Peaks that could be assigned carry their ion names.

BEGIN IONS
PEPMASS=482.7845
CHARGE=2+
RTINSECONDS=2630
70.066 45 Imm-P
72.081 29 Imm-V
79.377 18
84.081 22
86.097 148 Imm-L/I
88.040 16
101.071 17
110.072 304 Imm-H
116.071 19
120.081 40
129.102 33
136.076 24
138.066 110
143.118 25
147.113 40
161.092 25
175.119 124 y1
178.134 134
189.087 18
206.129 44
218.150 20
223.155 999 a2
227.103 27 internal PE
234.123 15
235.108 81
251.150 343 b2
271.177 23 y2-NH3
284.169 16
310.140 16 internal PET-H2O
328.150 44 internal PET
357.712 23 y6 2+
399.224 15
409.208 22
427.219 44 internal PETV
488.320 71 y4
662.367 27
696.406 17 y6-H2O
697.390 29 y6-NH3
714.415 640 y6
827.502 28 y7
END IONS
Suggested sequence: HIPETVIR - 98%
Calculated monoisotopic mass: 963.5502 Da
Precursor error: +4.4 ppm
Intensity explained: 79%
Bond coverage: 4 of 7
Protein: Probable phospholipid-transporting ATPase tat-5 (tat-5, G5EBH1)
Measured neutral mass: 963.554 Da
Stretches of unproven order: P3-E4, T5-I7

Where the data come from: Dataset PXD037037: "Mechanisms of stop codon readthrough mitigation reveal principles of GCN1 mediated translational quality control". Organisms in this study: Caenorhabditis elegans and Homo sapiens. The enzyme used for digestion was trypsin. Measured on Q Exactive HF (HCD).